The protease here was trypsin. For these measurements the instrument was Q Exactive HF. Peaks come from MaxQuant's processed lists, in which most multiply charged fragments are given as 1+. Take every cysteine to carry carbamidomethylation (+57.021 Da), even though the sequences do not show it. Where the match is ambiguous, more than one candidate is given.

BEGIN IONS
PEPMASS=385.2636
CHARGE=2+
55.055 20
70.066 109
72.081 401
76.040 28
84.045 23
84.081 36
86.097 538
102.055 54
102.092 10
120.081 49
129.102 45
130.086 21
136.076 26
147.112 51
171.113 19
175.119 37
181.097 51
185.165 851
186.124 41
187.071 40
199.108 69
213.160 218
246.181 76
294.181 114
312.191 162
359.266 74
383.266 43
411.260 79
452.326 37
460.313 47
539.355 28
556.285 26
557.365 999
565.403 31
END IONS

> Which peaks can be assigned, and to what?
70.07 imm(P)
72.08 imm(V)
84.08 imm(K-17)
86.10 imm(L/I)
129.10 y1-18
130.09 y1-17
147.11 y1
171.11 internal PT-28
181.10 internal PT-18
185.17 a2
199.11 internal PT
213.16 b2
246.18 y2
294.18 internal LPT-18
312.19 internal LPT
359.27 y3
383.27 a4
411.26 b4
460.31 y4
539.36 y5-18
557.37 y5

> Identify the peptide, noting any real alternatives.
VLPTIVK (high)

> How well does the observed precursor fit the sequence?
The calculated value is m/z 385.2627, and the resulting error is +2.2 ppm.